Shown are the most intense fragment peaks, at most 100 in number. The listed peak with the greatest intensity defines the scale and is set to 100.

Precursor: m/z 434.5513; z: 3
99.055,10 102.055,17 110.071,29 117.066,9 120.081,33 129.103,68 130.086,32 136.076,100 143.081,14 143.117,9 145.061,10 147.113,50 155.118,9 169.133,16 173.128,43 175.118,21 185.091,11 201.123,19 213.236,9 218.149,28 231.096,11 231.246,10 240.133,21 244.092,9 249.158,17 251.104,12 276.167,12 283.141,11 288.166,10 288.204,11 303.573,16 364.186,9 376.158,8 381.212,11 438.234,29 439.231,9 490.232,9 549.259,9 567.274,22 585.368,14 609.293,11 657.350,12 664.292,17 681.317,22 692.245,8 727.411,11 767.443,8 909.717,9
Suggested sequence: GSIYSLNEGYAK
Estimated confidence: 0.99
Mods: none; Monoisotopic mass: 1300.6299 Da; Precursor error: +1.6 ppm; Intensity explained: 55%; Bond coverage: 7 of 11; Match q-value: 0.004; Precursor neutral mass: 1300.632 Da
Assigned peaks:
mz,ion
102.055,immonium E
117.066,a(2)
129.103,y(1)-H2O
130.086,y(1)-NH3
136.076,immonium Y
145.061,b(2)
147.113,y(1)
201.123,y(2)-NH3
218.149,y(2)
240.133,b(3)-H2O
244.092,NE internal
251.104,YS internal
364.186,y(3)-NH3
381.212,y(3)
438.234,y(4)
490.232,b(5)-H2O
567.274,y(5)
664.292,y(6)-NH3
681.317,y(6)

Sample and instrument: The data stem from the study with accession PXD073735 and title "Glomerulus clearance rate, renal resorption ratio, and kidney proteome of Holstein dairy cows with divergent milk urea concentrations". Sample species: Bos taurus. Digestion enzyme: trypsin. Mass spectrometer: Q Exactive HF.